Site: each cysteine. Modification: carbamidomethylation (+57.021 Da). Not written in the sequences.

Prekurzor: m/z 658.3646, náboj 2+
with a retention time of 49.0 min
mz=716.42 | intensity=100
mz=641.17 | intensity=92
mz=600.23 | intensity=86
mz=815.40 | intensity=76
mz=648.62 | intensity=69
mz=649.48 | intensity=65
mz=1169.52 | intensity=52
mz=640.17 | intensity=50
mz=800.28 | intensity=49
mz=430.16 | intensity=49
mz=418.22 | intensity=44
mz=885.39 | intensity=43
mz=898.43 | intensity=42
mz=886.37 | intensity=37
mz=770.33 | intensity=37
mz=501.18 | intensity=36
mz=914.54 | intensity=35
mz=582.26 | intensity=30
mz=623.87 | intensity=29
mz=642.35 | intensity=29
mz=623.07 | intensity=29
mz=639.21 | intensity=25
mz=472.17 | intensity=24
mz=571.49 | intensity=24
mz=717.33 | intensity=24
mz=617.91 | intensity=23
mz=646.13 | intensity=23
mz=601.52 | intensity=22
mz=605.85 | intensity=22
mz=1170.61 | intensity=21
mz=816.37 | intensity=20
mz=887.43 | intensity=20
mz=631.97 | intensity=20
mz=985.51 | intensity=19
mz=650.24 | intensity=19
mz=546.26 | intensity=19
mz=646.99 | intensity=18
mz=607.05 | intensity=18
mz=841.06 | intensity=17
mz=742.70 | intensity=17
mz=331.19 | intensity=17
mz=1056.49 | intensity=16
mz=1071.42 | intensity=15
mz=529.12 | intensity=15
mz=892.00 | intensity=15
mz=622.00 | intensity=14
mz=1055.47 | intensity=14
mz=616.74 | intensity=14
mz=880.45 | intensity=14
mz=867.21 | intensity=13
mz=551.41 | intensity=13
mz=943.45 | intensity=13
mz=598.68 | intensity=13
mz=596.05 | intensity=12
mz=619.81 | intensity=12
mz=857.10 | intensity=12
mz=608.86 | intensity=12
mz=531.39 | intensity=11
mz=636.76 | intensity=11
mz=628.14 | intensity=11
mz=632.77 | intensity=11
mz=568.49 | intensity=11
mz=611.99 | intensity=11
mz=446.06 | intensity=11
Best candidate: GDASAVVGLQSAIK
Confidence in the match: 99%
Theoretical neutral mass: 1314.7143 Da
Matched intensity: 40%
Stretches of unproven order: G1-S4, G8-L9
Labelled peaks: 331.19 (y(3)), 418.22 (y(4)), 501.18 (b(6)), 546.26 (y(5)), 582.26 (b(7)-H2O), 600.23 (b(7)), 639.21 (b(8)-H2O), 716.42 (y(7)), 717.33 (y(7) isotope), 770.33 (b(9)), 815.40 (y(8)), 816.37 (y(8) isotope), 880.45 (b(10)-H2O), 898.43 (b(10)), 914.54 (y(9)), 985.51 (y(10)), 1056.49 (b(12)), 1169.52 (b(13)), 1170.61 (b(13) isotope)

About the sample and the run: The digest was prepared with trypsin. Fragmentation: CID. The fragment scans are low resolution (about ±0.5 m/z).